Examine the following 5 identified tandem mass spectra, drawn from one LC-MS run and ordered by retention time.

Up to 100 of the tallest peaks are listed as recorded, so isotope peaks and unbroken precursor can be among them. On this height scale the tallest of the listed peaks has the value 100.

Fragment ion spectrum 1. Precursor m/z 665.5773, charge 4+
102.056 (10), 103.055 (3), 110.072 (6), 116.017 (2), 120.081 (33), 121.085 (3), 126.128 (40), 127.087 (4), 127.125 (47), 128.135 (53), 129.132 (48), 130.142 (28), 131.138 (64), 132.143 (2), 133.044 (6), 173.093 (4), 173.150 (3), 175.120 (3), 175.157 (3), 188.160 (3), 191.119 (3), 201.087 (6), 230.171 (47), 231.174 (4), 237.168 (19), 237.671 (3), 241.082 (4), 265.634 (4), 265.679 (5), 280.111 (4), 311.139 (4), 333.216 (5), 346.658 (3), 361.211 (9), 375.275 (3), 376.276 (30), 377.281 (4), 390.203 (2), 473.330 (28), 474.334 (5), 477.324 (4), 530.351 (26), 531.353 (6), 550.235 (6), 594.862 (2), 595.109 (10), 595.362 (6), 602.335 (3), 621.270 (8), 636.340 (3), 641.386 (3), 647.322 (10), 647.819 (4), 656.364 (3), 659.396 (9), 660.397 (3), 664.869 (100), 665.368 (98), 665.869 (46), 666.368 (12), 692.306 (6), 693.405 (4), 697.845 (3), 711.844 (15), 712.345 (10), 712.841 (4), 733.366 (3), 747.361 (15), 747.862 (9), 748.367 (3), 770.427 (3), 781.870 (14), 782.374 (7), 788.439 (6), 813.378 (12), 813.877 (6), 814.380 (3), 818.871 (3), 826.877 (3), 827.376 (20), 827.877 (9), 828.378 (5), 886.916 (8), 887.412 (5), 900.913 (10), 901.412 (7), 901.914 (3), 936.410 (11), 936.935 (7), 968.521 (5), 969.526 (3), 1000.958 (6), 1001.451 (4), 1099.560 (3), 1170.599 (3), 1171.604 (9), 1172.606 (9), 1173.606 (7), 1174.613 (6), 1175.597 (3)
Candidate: [TMT6plex]-C[Carbamidomethyl]C[Carbamidomethyl]AAEDK[TMT6plex]EAC[Carbamidomethyl]FAEEGPK[TMT6plex]
Confidence: 0.99
Competing matches: none in contention
Labelled peaks: 131.138 = reporter ion, 128.135 = reporter ion, 129.132 = reporter ion, 230.171 = tag ion, 127.125 = reporter ion, 126.128 = reporter ion, 120.081 = imm. F, 376.276 = y(1), 130.142 = reporter ion, 473.330 = y(2), 530.351 = y(3), 827.376 = b(10)(2+), 237.168 = y(2)(2+), 711.844 = b(8)(2+), 747.361 = b(9)(2+), 900.913 = b(11)(2+), 102.056 = imm. E, 712.345 = b(8)(2+) iso1, 647.322 = b(7)(2+), 659.396 = y(4), 827.877 = b(10)(2+) iso1, 747.862 = b(9)(2+) iso1, 621.270 = b(3), 901.412 = b(11)(2+) iso1, 788.439 = y(5), 201.087 = int AE, 1000.958 = b(13)(2+), 550.235 = b(2), 531.353 = y(3) iso1, 133.044 = imm. C(cam), 692.306 = b(4), 474.334 = y(2) iso1, 265.679 = y(3)(2+), 828.378 = b(10)(2+) iso2, 231.174 = tag ion iso1, 377.281 = y(1) iso1, 647.819 = b(7)(2+) iso1, 1001.451 = b(13)(2+) iso1, 712.841 = b(8)(2+) iso2, 173.093 = int AE-CO, 641.386 = y(4)-H2O, 602.335 = int EDK[TMT6plex], 237.671 = y(2)(2+) iso1, 818.871 = b(10)-NH3(2+), 770.427 = y(5)-H2O, 901.914 = b(11)(2+) iso2, 660.397 = y(4) iso1, 121.085 = imm. F iso1, 748.367 = b(9)(2+) iso2, 390.203 = b(1), 132.143 = reporter ion iso1

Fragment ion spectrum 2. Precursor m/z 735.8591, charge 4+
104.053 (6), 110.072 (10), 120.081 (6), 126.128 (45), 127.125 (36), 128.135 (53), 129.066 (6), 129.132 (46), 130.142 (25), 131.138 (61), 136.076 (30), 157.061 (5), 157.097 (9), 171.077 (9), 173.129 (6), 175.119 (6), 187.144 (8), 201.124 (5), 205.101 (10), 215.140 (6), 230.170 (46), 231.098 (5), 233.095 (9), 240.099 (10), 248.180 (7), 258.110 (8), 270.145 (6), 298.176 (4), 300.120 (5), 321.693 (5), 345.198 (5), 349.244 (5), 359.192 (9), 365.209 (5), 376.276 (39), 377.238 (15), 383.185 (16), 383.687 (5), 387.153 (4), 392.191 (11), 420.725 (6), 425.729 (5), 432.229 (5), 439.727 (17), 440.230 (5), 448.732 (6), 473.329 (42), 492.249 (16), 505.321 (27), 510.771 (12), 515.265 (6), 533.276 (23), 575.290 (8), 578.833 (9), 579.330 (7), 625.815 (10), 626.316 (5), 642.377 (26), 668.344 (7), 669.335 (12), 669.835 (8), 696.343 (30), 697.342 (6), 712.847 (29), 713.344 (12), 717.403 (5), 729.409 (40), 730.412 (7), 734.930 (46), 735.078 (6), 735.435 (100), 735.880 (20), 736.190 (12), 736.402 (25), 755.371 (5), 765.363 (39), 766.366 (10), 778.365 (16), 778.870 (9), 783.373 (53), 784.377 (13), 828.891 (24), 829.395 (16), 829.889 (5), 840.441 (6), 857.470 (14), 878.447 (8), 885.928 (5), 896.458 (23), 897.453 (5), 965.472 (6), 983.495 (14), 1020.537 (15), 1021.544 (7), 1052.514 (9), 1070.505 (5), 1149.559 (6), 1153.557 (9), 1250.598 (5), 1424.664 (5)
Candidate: [TMT6plex]-DSTYSLSSTLTMSSTEYQSHEK[TMT6plex]
Confidence: 0.99
Competing matches: none in contention
Labelled peaks: 131.138 = reporter ion, 128.135 = reporter ion, 783.373 = b(5), 230.170 = tag ion, 129.132 = reporter ion, 126.128 = reporter ion, 729.409 = y(4), 376.276 = y(1), 765.363 = b(5)-H2O, 127.125 = reporter ion, 136.076 = imm. Y, 696.343 = b(4), 712.847 = y(10)(2+), 505.321 = y(2), 642.377 = y(3), 130.142 = reporter ion, 828.891 = y(12)(2+), 533.276 = b(3), 896.458 = b(6), 778.365 = y(11)(2+), 829.395 = y(12)(2+) iso1, 1020.537 = y(6), 857.470 = y(5), 983.495 = b(7), 784.377 = b(5) iso1, 669.335 = y(9)(2+), 510.771 = y(6)(2+), 713.344 = y(10)(2+) iso1, 205.101 = int TM-CO, 110.072 = imm. H, 625.815 = y(8)(2+), 766.366 = b(5)-H2O iso1, 1052.514 = b(8)-H2O, 1153.557 = b(9)-H2O, 778.870 = y(11)(2+) iso1, 233.095 = int TM, 575.290 = y(7)(2+), 187.144 = int TL-CO, 878.447 = b(6)-H2O, 669.835 = y(9)(2+) iso1, 730.412 = y(4) iso1, 1021.544 = y(6) iso1, 668.344 = a(4), 697.342 = b(4) iso1, 173.129 = int SL-CO, 215.140 = int TL, 104.053 = imm. M, 965.472 = b(7)-H2O, 420.725 = y(5)-NH3(2+), 515.265 = b(3)-H2O, 840.441 = y(5)-NH3, 829.889 = y(12)(2+) iso2, 231.098 = int TE, 626.316 = y(8)(2+) iso1, 365.209 = y(4)(2+), 321.693 = y(3)(2+), 345.198 = b(1), 432.229 = b(2), 201.124 = int SL

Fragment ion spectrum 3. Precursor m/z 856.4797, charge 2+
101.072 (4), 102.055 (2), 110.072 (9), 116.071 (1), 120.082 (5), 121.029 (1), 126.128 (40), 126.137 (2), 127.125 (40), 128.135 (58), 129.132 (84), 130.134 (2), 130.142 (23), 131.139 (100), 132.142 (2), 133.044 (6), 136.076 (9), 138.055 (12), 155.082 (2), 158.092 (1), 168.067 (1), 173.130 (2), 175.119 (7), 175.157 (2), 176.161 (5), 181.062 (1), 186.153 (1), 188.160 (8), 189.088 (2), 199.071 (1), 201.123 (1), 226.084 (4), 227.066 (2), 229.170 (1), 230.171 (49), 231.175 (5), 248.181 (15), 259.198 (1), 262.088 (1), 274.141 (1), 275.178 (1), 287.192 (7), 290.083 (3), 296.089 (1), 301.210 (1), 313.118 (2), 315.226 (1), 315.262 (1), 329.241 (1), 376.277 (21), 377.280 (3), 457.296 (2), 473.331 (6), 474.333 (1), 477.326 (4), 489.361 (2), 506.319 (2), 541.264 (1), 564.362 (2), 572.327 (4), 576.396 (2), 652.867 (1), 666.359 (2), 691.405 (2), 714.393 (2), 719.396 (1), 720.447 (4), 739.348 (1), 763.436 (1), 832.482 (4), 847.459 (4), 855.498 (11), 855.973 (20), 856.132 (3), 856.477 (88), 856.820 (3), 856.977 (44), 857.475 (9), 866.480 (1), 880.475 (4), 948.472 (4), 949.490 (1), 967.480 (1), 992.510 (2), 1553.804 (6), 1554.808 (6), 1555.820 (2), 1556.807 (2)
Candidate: [TMT6plex]-GPSTFLC[Carbamidomethyl]GSSLK[TMT6plex]
Confidence: 0.99
Competing matches: none in contention
Labelled peaks: 131.139 = reporter ion, 856.477 = precursor(2+), 129.132 = reporter ion, 128.135 = reporter ion, 230.171 = tag ion, 856.977 = precursor(2+) iso1, 126.128 = reporter ion, 127.125 = reporter ion, 130.142 = reporter ion, 376.277 = y(1), 857.475 = precursor(2+) iso2, 287.192 = b(1), 133.044 = imm. C(cam), 231.175 = tag ion iso1, 120.082 = imm. F, 880.475 = y(6), 572.327 = b(4), 832.482 = b(6), 720.447 = y(5), 377.280 = y(1) iso1, 130.134 = reporter ion, 132.142 = reporter ion iso1, 489.361 = y(2), 576.396 = y(3), 992.510 = b(7), 259.198 = a(1), 719.396 = b(5)

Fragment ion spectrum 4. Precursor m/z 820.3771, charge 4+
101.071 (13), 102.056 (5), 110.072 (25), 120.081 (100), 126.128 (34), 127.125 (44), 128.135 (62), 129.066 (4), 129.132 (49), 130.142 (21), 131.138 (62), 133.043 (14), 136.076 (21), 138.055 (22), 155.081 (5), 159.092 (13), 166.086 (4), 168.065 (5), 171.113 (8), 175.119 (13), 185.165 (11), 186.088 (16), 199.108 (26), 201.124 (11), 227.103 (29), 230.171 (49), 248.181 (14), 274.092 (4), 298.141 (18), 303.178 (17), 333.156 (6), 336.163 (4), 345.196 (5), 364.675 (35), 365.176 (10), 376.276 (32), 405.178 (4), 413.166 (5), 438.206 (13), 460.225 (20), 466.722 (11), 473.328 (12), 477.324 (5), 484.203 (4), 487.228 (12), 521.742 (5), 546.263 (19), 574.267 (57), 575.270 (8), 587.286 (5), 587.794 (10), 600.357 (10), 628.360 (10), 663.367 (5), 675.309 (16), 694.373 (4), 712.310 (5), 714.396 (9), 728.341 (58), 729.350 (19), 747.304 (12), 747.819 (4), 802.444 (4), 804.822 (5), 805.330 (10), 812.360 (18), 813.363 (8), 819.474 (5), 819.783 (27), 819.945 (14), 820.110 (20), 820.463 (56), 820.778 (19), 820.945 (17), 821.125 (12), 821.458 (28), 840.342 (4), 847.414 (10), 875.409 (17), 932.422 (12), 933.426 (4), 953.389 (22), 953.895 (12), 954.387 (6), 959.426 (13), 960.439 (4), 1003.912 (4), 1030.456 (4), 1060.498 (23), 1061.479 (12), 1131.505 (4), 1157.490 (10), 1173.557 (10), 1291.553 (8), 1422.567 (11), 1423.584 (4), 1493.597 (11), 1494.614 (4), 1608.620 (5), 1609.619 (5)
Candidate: [TMT6plex]-DDNPGFGQLVTPEADAMC[Carbamidomethyl]TAFHENEQR
Confidence: 0.99
Competing matches: none in contention
Labelled peaks: 120.081 = imm. F, 128.135 = reporter ion, 131.138 = reporter ion, 728.341 = b(5), 574.267 = b(3), 230.171 = tag ion, 129.132 = reporter ion, 127.125 = reporter ion, 126.128 = reporter ion, 227.103 = int PE, 199.108 = int TP, 110.072 = imm. H, 1060.498 = b(8), 953.389 = y(16)(2+), 130.142 = reporter ion, 460.225 = b(2), 729.350 = b(5) iso1, 546.263 = y(4), 812.360 = y(6), 875.409 = b(6), 303.178 = y(2), 675.309 = y(5), 186.088 = int GQ, 133.043 = imm. C(cam), 101.071 = imm. Q, 959.426 = y(7), 175.119 = y(1), 932.422 = b(7), 953.895 = y(16)(2+) iso1, 487.228 = int PGFGQ, 747.304 = y(12)(2+), 201.124 = int VT, 1422.567 = y(11), 1493.597 = y(12), 1173.557 = b(9), 847.414 = a(6), 575.270 = b(3) iso1, 813.363 = y(6) iso1, 171.113 = int TP-CO, 1291.553 = y(10), 333.156 = int FGQ, 1608.620 = y(13), 345.196 = b(1), 1609.619 = y(13) iso1, 155.081 = int PG, 804.822 = y(13)(2+), 102.056 = imm. E, 413.166 = int PEAD, 933.426 = b(7) iso1, 1030.456 = y(8), 484.203 = int PEADA, 1003.912 = y(17)(2+), 840.342 = y(14)(2+), 1131.505 = y(9)

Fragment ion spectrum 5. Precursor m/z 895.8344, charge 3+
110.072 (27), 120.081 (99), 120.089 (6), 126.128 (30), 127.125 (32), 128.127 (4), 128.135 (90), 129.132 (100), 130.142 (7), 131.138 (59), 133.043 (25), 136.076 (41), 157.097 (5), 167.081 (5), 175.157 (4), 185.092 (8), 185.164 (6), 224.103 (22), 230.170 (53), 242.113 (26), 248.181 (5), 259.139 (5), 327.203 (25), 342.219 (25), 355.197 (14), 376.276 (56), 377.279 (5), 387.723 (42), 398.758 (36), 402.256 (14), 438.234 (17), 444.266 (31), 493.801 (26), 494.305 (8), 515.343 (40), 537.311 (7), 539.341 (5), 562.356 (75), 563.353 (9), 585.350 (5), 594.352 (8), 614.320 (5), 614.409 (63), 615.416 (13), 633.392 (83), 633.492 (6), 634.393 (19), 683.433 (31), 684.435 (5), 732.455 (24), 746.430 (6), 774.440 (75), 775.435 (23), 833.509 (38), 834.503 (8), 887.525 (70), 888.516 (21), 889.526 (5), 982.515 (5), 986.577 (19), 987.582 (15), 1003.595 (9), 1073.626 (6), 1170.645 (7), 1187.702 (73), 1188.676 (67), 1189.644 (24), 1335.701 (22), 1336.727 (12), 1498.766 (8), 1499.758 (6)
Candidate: [TMT6plex]-ATLVC[Carbamidomethyl]LVSDFYPSGLTVAWK[TMT6plex]
Confidence: 0.99
Competing matches: none in contention
Labelled peaks: 129.132 = reporter ion, 120.081 = imm. F, 128.135 = reporter ion, 633.392 = y(3), 774.440 = b(5), 562.356 = y(2), 1187.702 = y(9), 887.525 = b(6), 614.409 = b(4), 131.138 = reporter ion, 376.276 = y(1), 230.170 = tag ion, 136.076 = imm. Y, 515.343 = b(3), 833.509 = y(5), 127.125 = reporter ion, 126.128 = reporter ion, 242.113 = int PSG, 493.801 = y(7)-NH3(2+), 133.043 = imm. C(cam), 732.455 = y(4), 224.103 = int PSG-H2O, 1335.701 = b(10), 986.577 = b(7), 634.393 = y(3) iso1, 987.582 = b(7) iso1, 402.256 = b(2), 355.197 = int PSGL, 615.416 = b(4) iso1, 494.305 = y(7)-NH3(2+) iso1, 594.352 = y(9)(2+), 1498.766 = b(11), 185.092 = int PS, 130.142 = reporter ion, 1170.645 = b(9)-H2O, 537.311 = y(8)-NH3(2+), 1073.626 = b(8), 1499.758 = b(11) iso1, 377.279 = y(1) iso1, 157.097 = int PS-CO, 167.081 = int PS-H2O, 585.350 = y(9)-H2O(2+), 128.127 = reporter ion

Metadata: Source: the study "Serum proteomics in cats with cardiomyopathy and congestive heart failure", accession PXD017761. Organism: Felis catus. Experimental condition: material: serum. Digestion was done with trypsin. Acquisition was done on Q Exactive.